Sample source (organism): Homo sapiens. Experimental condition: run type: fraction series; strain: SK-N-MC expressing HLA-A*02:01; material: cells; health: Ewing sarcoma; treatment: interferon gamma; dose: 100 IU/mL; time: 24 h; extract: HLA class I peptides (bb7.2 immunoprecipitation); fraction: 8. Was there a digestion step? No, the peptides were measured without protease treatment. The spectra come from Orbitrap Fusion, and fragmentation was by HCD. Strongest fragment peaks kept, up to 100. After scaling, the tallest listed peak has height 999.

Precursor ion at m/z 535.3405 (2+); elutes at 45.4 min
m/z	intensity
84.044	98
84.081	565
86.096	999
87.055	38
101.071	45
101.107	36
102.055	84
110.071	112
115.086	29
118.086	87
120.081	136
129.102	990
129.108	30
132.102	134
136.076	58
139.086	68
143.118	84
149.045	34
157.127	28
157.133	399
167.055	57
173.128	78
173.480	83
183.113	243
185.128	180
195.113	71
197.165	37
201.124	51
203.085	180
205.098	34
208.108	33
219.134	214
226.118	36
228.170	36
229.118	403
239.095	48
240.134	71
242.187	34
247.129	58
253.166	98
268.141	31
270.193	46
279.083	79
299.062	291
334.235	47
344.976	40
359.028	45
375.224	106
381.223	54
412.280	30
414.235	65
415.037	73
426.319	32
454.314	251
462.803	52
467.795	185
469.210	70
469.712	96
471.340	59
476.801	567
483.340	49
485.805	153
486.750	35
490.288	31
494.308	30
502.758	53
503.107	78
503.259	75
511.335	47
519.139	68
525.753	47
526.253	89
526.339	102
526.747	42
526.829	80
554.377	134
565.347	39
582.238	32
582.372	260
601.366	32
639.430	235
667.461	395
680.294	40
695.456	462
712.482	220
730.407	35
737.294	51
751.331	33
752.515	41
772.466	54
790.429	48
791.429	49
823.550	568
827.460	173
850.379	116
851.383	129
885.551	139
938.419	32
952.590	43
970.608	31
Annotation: y1 = 118.09 | y2 = 247.13 | y3 = 375.22 | y6 = 772.47 | y7 = 885.55 | b2 = 185.13 | b4 = 454.31 | b5 = 582.37 | b6 = 695.46 | b7 = 823.55 | b7++ = 412.28 | b8 = 952.59 | b8++ = 476.80 | y2-H2O = 229.12 | b5-NH3 = 565.35 | b8-H2O++ = 467.80 | a2 = 157.13 | a4 = 426.32 | a5 = 554.38 | a6 = 667.46 | parent-H2O++ = 526.34 | parent-NH3++ = 526.83 | int. LLRQ = 511.34 | E-H2O immonium = 84.04 | K-NH3 immonium = 84.08 | L/I immonium = 86.10 | Q immonium = 101.07 | K immonium = 101.11 | E immonium = 102.06
Candidates:
  ALLRQIKEV | moderate
  ALLRQLKEV | very weak
Measured neutral mass: 1068.666 Da